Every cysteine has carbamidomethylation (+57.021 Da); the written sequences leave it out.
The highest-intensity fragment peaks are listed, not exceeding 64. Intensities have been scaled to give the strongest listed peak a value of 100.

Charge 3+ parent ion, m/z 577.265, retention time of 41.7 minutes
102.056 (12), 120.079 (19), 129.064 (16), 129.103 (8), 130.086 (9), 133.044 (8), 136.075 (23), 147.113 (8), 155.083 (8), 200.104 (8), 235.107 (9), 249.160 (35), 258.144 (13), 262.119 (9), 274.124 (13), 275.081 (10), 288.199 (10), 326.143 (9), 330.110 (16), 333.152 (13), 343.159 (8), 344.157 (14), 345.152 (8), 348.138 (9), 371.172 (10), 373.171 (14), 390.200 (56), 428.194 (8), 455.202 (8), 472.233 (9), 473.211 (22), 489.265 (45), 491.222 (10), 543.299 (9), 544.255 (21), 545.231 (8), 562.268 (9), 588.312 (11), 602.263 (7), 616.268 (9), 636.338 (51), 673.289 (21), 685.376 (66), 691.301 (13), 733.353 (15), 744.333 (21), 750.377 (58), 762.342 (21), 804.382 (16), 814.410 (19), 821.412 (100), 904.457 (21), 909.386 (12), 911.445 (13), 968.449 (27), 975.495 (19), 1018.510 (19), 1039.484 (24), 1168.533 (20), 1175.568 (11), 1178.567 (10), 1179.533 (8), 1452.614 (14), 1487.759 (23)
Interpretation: AGAGSFAEAM(ox)ANFVNEK
Posterior probability: 0.99
Calculated monoisotopic mass: 1728.7777 Da
Intensity explained: 66%
Bonds covered: 13 of 16
Precursor neutral mass: 1728.773 Da
Order taken from the database: A1-G2, G4-S5, N15-E16
Interpreted peaks:
147.113 → y1
390.200 → y3
489.265 → y4
636.338 → y5
750.377 → y6
821.412 → y7
968.449 → y8
1039.484 → y9
1168.533 → y10
129.064 → b2
200.104 → b3
344.157 → b5
491.222 → b6
562.268 → b7
691.301 → b8
762.342 → b9
909.386 → b10
129.103 → y1-H2O
130.086 → y1-NH3
258.144 → y2-H2O
373.171 → y3-NH3
472.233 → y4-NH3
733.353 → y6-NH3
804.382 → y7-NH3
904.457 → y8-CH4SO
975.495 → y9-CH4SO
1175.568 → y11-CH4SO
326.143 → b5-H2O
473.211 → b6-H2O
544.255 → b7-H2O
673.289 → b8-H2O
744.333 → b9-H2O
235.107 → SF internal
262.119 → NF internal
343.159 → VNE internal
102.056 → imm. E
120.079 → imm. F

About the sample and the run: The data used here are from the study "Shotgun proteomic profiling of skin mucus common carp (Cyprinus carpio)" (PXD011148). Source species: Cyprinus carpio. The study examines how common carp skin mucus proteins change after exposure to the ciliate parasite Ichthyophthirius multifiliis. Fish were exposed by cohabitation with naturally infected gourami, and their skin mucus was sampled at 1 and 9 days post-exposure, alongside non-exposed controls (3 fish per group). Cleaved with trypsin. MS used: TripleTOF 5600.